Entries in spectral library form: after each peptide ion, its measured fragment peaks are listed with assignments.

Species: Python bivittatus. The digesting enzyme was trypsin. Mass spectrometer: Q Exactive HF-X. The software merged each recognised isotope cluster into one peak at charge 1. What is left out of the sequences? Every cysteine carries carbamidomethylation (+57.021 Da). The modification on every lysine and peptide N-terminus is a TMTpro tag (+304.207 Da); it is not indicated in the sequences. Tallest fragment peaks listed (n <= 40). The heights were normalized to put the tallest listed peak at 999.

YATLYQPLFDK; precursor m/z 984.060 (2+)
136.075 64 imm. Y
230.170 250
232.177 56
233.180 161
305.214 283 tag ion
388.288 110
440.283 203 a1
451.320 749 y1
468.278 568 b1
473.239 59 internal PLFD
539.315 377 b2
566.347 273 y2
596.337 56
612.368 53 a3
622.352 93 b3-H2O
640.363 508 b3
713.415 290 y3
725.452 103 a4
735.436 132 b4-H2O
753.447 523 b4
763.416 76
826.499 62 y4
888.515 111 a5
916.510 461 b5
923.552 999 y5
933.537 149
1016.573 89 a6
1033.599 59 y6-H2O
1034.585 161 y6-NH3
1044.568 560 b6
1051.610 81 y6
1214.674 130 y7
1254.705 59 b8
1327.757 51 y8
1428.806 52 y9
1499.847 50 y10
1516.800 67 b10
1805.975 200
1810.991 265
1967.113 438 parent
Estimated probability: 99%